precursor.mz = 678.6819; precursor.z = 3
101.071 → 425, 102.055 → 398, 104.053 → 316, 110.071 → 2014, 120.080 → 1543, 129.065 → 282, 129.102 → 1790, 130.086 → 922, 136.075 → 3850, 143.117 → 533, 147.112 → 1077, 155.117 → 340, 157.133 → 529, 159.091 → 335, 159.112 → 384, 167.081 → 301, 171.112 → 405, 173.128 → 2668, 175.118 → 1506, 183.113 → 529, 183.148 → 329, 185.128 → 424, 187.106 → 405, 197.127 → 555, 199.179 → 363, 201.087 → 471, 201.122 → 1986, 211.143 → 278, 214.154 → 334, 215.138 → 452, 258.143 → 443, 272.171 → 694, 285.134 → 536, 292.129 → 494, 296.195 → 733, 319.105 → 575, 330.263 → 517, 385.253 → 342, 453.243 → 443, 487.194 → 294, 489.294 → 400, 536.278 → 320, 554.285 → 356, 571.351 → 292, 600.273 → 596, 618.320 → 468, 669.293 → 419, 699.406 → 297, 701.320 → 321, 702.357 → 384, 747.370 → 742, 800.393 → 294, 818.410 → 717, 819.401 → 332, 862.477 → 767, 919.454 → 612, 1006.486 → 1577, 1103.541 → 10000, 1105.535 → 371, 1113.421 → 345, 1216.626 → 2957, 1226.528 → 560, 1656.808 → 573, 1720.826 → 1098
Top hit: LSLGGGM(ox)SVLPSTAEEWKR
P(correct): 99%
Molecular formula: C88H144N24O29S
Mass error: -0.6 ppm
Share of listed intensity explained: 56%
Bonds covered: 10 of 18
Measured neutral mass: 2033.024 Da
Annotated peaks: immonium E 102.055, immonium M 104.053, LG-CO internal 143.117, immonium W 159.091, SV-CO internal 159.112, LG internal 171.112, a2 173.128, y1 175.118, b2-H2O 183.113, LP-CO internal 183.148, SV internal 187.106, AE internal 201.087, b2 201.122, LP internal 211.143, SLG internal 258.143, b3-H2O 296.195, GGGM(ox) internal 319.105, y3 489.294, b8-H2O 701.320, y5 747.370, b9-H2O 800.393, b9 818.410, y7 919.454, y8 1006.486, y9 1103.541, b13 1216.626, y16 1720.826

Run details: Cleavage enzyme: trypsin. Data were collected on Q Exactive. Fragment m/z values are singly charged equivalents where a charge could be assigned, and as recorded otherwise.